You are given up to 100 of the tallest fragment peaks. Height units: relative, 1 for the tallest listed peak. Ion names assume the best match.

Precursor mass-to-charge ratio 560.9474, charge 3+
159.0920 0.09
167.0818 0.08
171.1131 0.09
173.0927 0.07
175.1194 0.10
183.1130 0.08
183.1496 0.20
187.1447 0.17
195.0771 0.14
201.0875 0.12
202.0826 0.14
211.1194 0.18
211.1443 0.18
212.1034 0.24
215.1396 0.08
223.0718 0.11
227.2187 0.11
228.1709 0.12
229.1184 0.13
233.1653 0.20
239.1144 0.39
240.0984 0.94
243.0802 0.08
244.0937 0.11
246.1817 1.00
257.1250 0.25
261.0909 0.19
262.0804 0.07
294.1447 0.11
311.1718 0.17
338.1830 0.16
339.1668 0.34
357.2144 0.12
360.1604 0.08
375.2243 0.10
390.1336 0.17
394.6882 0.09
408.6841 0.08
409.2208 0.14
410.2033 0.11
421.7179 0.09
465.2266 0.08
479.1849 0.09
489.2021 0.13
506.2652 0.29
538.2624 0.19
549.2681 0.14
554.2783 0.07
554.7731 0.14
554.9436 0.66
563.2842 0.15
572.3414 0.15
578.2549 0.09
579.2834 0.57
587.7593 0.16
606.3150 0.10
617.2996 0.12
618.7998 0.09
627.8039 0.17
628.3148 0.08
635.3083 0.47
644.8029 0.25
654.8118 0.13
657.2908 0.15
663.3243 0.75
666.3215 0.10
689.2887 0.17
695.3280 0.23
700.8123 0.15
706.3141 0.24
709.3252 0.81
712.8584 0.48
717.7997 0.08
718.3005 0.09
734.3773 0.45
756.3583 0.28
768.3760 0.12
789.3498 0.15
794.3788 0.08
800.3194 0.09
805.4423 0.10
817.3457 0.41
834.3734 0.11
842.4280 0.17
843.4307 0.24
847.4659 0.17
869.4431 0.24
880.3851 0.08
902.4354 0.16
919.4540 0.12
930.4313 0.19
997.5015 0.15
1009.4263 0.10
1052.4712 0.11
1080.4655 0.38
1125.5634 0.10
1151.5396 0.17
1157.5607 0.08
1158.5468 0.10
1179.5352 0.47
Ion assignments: 246.1817: y2 +VK | 375.2243: y3 +E | 506.2652: y4 +M | 657.2908: y5 +E[Cation:Na] | 756.3583: y6 +V | 869.4431: y7 +L | 997.5015: y8 +Q | 1125.5634: y9 +Q | 563.2842: y9(2+) | 627.8039: y10(2+) +E | 663.3243: y11(2+) +A | 712.8584: y12(2+) +V | 257.1250: b2 +QQ | 228.1709: y2-H2O | 357.2144: y3-H2O | 554.2783: y9-H2O(2+) | 554.7731: y9-NH3(2+) | 618.7998: y10-H2O(2+) | 654.8118: y11-NH3(2+) | 768.3760: y13-NH3(2+) | 239.1144: b2-H2O | 240.0984: b2-NH3 | 338.1830: b3-H2O | 339.1668: b3-NH3 | 409.2208: b4-H2O | 410.2033: b4-NH3 | 538.2624: b5-H2O | 666.3215: b6-H2O | 794.3788: b7-H2O | 1157.5607: b10-H2O | 1158.5468: b10-NH3 | 554.9436: precursor-H2O(3+) | 171.1131: internal VA | 173.0927: internal AE-CO | 201.0875: internal AE | 229.1184: internal EV | 243.0802: internal ME-H2O | 261.0909: internal ME | 360.1604: internal MEV
Proposed peptides:
1. QQVAEQQLVEMEVK + a sodium ion in place of a proton (+21.982 Da) (site open) - 90%
From protein: Myosin-9 isoform X1 (myh9b, A0AC58J082)
Protein's organism: Danio rerio
Observed mass: 1679.820 Da

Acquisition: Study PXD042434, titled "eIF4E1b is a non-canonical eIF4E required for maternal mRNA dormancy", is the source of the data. Organism of origin: Danio rerio. The sample was digested using trypsin. Fragmentation method: HCD.